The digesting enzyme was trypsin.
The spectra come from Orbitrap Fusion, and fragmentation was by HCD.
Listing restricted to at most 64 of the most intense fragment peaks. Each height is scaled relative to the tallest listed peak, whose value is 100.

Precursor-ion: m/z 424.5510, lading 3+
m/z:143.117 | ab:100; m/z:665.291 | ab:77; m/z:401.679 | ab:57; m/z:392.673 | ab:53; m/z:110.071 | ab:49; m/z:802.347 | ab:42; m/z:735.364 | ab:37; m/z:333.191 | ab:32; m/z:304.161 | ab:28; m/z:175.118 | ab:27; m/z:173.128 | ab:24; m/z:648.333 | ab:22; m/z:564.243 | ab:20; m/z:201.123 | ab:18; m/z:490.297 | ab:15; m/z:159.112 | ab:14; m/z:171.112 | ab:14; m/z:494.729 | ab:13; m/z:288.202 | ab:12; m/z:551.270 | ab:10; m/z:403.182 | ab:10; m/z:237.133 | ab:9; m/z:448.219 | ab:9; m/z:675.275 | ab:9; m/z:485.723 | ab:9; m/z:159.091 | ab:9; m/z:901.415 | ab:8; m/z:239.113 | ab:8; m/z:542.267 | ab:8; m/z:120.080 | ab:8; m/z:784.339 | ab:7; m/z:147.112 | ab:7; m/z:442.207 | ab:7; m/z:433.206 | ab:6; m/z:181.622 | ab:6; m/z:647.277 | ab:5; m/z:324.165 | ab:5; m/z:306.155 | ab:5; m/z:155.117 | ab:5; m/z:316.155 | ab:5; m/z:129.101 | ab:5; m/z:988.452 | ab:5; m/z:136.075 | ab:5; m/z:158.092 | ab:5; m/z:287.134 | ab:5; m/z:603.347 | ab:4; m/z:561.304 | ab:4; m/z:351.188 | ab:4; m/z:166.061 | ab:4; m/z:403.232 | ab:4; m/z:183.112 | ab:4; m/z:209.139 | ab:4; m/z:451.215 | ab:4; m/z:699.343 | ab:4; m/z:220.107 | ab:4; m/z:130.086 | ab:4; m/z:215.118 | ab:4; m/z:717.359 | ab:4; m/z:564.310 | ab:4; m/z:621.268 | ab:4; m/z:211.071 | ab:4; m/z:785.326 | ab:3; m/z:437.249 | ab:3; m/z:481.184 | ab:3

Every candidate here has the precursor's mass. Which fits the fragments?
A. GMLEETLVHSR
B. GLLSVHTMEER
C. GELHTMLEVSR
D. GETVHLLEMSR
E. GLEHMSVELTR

It's B: GLLSVHTMEER. Matched fragment ions of the b and y series: 1 for A, 13 for B, 2 for C, 1 for D and 4 for E.

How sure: almost certain
Ions assigned: 110.07 Imm-H, 143.12 a2, 158.09 y1-NH3, 171.11 b2, 173.13 int LS-CO, 175.12 y1, 183.11 int LS-H2O, 201.12 int LS, 209.14 int VH-CO, 237.13 int VH, 239.11 int HT, 287.13 y2-NH3, 304.16 y2, 306.16 int SVH-H2O, 324.17 int SVH, 392.67 y6-H2O^2, 401.68 y6^2, 433.21 y3, 437.25 int LSVH, 442.21 y7-H2O^2, 451.22 y7^2, 485.72 y8-H2O^2, 494.73 y8^2, 542.27 y9-H2O^2, 551.27 y9^2, 564.24 y4, 647.28 y5-H2O, 665.29 y5, 784.34 y6-H2O, 785.33 y6-NH3, 802.35 y6, 901.42 y7, 988.45 y8